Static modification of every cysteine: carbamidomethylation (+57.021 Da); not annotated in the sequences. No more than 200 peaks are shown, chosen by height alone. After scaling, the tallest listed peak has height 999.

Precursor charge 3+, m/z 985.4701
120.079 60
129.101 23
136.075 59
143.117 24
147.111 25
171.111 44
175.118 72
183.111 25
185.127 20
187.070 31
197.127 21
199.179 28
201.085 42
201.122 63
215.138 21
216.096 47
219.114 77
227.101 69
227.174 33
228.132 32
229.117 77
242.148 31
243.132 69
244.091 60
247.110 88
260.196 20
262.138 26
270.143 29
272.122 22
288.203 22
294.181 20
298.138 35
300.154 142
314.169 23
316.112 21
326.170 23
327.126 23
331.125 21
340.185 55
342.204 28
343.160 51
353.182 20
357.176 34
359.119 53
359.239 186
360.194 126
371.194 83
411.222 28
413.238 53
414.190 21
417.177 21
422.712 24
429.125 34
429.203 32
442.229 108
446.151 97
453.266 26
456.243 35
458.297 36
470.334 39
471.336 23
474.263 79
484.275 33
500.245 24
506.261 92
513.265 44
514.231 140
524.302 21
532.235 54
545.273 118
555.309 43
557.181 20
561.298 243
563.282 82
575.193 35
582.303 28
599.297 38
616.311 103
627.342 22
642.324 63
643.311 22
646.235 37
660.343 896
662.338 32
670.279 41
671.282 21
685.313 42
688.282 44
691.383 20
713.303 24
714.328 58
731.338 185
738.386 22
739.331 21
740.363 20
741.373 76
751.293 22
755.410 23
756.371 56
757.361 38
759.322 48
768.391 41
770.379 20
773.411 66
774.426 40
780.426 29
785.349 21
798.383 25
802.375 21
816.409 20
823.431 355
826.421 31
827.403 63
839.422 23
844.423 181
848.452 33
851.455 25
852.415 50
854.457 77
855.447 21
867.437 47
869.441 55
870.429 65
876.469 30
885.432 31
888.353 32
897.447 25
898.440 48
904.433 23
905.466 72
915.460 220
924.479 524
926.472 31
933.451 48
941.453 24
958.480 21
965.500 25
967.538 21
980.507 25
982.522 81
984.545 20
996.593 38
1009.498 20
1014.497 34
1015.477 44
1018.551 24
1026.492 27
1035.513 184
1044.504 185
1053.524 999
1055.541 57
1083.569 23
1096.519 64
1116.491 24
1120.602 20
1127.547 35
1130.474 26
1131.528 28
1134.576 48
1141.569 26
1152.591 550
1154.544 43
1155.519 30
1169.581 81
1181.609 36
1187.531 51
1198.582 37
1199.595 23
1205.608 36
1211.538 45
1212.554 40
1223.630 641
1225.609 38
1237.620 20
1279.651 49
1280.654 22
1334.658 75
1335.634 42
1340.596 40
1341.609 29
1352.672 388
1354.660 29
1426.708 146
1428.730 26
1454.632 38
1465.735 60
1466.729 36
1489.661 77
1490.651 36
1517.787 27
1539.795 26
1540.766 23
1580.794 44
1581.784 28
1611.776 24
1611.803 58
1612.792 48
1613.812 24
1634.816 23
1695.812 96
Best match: M[Oxidation]VINAADLAESQDDLEAVETYVSDALR, 99%
Modified residues: oxidation on M1
Calculated mass: 2953.3863 Da
Mass error: +0.7 ppm
Bond coverage: 23 of 26
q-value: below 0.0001
Precursor neutral mass: 2953.388 Da
Annotation: imm Y (136.08), internal AV-CO (143.12), internal AV (171.11), y1 (175.12), b2-CH4SO (183.11), internal LA (185.13), internal AD (187.07), internal AE (201.09), internal DL-CO (201.12), internal LE-CO (215.14), internal SQ (216.10), a2 (219.11), internal IN (228.13), internal DL (229.12), internal LE (243.13), internal QD (244.09), b2 (247.11), y2 (288.20), internal ADL (300.15), internal LAE (314.17), internal SQD (331.13), internal QDD (359.12), y3 (359.24), b3 (360.19), internal LEAV (413.24), internal SQDD (446.15), y4 (474.26), b5 (545.27), y5 (561.30), b6-NH3 (599.30), b6 (616.31), b7 (731.34), b8-CH4SO (780.43), y7 (823.43), b8-H2O (826.42), b8-NH3 (827.40), b8 (844.42), b9-H2O (897.45), b9-NH3 (898.44), b9 (915.46), y8 (924.48), b10-CH4SO (980.51), b10-H2O (1026.49), y9-H2O (1035.51), b10 (1044.50), y9 (1053.52), b11 (1131.53), y10-H2O (1134.58), y10 (1152.59), y11-H2O (1205.61), y11 (1223.63), y12-H2O (1334.66), y12-NH3 (1335.63), y12 (1352.67), y25++ (1354.66), y13 (1465.74), y13 13C (1466.73), b14 (1489.66), y14 (1580.79), y14 13C (1581.78), y15 (1695.81)
Another precursor seems to contribute: AAVEAIADLIDSSELNEDYCIPGPFDK (3+), giving y1 (147.11), b3 (242.15), y2 (262.14), b4 (371.19), b5 (442.23), y4 (506.26), b6 (555.31), y5 (563.28), b8 (741.37), b9 (854.46), y8 (933.45), y9 (1096.52), y10 (1211.54), y12 (1454.63)

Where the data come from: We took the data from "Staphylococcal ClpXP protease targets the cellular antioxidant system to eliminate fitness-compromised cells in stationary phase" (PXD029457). The biological source of the sample is Staphylococcus aureus. Enzyme: trypsin. The instrument was Orbitrap Fusion Lumos.